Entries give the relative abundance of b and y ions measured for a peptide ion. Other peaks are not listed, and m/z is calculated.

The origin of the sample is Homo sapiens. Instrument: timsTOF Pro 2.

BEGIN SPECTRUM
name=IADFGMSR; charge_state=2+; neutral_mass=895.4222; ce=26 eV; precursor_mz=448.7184
mass/charge,RA,Annotation
300.1554,36,b3
393.1915,32,y3
450.2129,46,y4
597.2814,79,y5
635.2858,33,b6
712.3083,100,y6
722.3178,17,b7
783.3454,53,y7
END SPECTRUM

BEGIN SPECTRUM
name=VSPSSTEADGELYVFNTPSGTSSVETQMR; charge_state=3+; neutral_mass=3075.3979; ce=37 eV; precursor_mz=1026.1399
mass/charge,RA,Annotation
434.2180,63,y3
559.2722,55,b6
640.3010,71,y12^2+
664.3083,77,y5
688.3148,34,b7
690.8248,47,y13^2+
747.8463,26,y14^2+
759.3519,39,b8
763.3767,71,y6
821.3805,70,y15^2+
850.4088,11,y7
870.9147,100,y16^2+
937.4407,63,y8
952.4464,46,y17^2+
1038.4884,45,y9
1060.4429,47,b11
1073.5096,46,y19^2+
1095.5099,85,y10
1102.0204,49,y20^2+
1173.5270,14,b12
1259.5737,73,y23^2+
1279.5947,73,y12
1336.5903,33,b13
1435.6587,10,b14
1445.6560,24,y27^2+
END SPECTRUM

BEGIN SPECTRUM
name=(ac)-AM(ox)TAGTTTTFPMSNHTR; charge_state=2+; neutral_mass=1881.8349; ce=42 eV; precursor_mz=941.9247
mass/charge,RA,Annotation
433.1751,100,b4
490.1966,73,b5
591.2443,71,b6
989.4622,55,y8
1393.6528,49,y12
END SPECTRUM

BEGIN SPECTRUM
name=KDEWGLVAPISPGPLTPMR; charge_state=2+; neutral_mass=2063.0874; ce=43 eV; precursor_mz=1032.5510
mass/charge,RA,Annotation
729.3566,41,b6
828.4250,64,b7
868.4709,43,y8
899.4622,100,b8
955.5030,12,y9
1068.5870,12,y10
1109.5990,57,b10
1165.6398,63,y11
1196.6310,12,b11
1236.6769,27,y12
1505.8508,57,y15
END SPECTRUM

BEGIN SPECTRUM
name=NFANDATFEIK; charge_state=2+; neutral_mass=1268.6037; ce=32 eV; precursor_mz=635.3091
mass/charge,RA,Annotation
260.1969,30,y2
262.1186,31,b2
333.1557,34,b3
389.2395,25,y3
447.1987,7,b4
536.3079,60,y4
562.2256,31,b5
633.2627,13,b6
637.3555,43,y5
708.3926,30,y6
823.4196,100,y7
937.4625,65,y8
1008.4996,94,y9
1123.5055,37,b10
1155.5681,14,y10
END SPECTRUM

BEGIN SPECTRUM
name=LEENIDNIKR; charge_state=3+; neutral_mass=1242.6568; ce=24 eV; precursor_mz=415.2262
mass/charge,RA,Annotation
243.1339,26,b2
303.2139,26,y2
372.1765,17,b3
416.2980,17,y3
436.7511,42,y7^2+
486.2195,47,b4
501.2724,74,y8^2+
530.3409,63,y4
565.7936,68,y9^2+
645.3679,100,y5
758.4519,46,y6
828.3734,6,b7
872.4948,46,y7
1001.5374,22,y8
END SPECTRUM

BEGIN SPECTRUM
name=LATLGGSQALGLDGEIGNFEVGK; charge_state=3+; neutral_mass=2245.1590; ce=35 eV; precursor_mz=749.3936
mass/charge,RA,Annotation
399.2602,86,b4
432.2347,42,y8^2+
432.2453,58,y4
456.2816,11,b5
496.7560,82,y9^2+
579.3137,71,y5
639.3223,100,y12^2+
693.3566,50,y6
724.3750,51,y14^2+
728.3937,86,b8
750.3781,90,y7
799.4308,70,b9
863.4622,45,y8
912.5149,58,b10
969.5364,65,b11
981.0024,24,y20^2+
992.5048,22,y9
1049.5262,28,y10
1164.5531,59,y11
1254.6688,45,b14
1334.6587,39,y13
1383.7114,10,b15
END SPECTRUM

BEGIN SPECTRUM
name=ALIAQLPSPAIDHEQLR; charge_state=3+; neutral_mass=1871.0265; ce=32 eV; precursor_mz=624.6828
mass/charge,RA,Annotation
298.2125,18,b3
341.6852,19,y5^2+
369.2496,34,b4
416.2616,14,y3
497.3082,17,b5
539.7856,31,y9^2+
545.3042,15,y4
583.3016,36,y10^2+
610.3923,17,b6
631.8280,100,y11^2+
664.3721,7,b13^2+
682.3631,18,y5
688.3701,25,y12^2+
752.3994,24,y13^2+
787.9179,23,y14^2+
797.3900,15,y6
844.4600,17,y15^2+
910.4741,12,y7
1078.5640,39,y9
1165.5961,7,y10
1262.6488,14,y11
1375.7328,8,y12
END SPECTRUM